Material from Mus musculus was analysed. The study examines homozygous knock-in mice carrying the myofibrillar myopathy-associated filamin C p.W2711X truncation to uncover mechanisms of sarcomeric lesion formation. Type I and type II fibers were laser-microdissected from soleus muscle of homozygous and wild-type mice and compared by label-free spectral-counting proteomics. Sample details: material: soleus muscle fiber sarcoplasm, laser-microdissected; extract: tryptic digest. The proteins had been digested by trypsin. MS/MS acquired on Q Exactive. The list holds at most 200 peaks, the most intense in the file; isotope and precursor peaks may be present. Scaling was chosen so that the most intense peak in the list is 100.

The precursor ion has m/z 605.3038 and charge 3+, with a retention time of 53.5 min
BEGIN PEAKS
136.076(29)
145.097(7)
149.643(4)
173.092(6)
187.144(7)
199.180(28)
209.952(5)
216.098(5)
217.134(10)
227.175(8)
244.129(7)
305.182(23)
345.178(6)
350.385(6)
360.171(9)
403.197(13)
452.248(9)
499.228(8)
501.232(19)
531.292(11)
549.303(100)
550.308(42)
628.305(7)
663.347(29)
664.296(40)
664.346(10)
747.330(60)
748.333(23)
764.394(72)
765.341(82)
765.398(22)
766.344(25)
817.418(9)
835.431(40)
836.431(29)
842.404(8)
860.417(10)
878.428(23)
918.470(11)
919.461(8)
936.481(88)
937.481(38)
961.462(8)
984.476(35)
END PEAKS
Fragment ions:
305.182 y3 +GTK
452.248 y4 +F
549.303 y5 +P
663.347 y6 +N
764.394 y7 +T
835.431 y8 +A
936.481 y9 +T
244.129 b2 +KD
501.232 b5 +AGE
664.296 b6 +Y
765.341 b7 +T
878.428 b8 +I
531.292 y5-H2O
817.418 y8-H2O
918.470 y9-H2O
919.461 y9-NH3
747.330 b7-H2O
860.417 b8-H2O
961.462 b9-H2O
145.097 internal TA-CO
173.092 internal TA
216.098 internal TN
403.197 internal PFGT
136.076 imm(Y)
550.308 y5 isotope
664.346 y6 isotope
748.333 b7-H2O isotope
765.398 y7 isotope
766.344 b7 isotope
836.431 y8 isotope
937.481 y9 isotope
Shortlist:
1. KDAGEYTITATNPFGTK | confident
Calculated monoisotopic mass: 1812.8894 Da | Precursor error: +0.1 ppm | Explained intensity: 86% | Bonds covered: 11 of 16 | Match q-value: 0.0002 | Observed mass: 1812.890 Da | Residues whose order the peaks leave open: K1-D2, A3-E5, G15-K17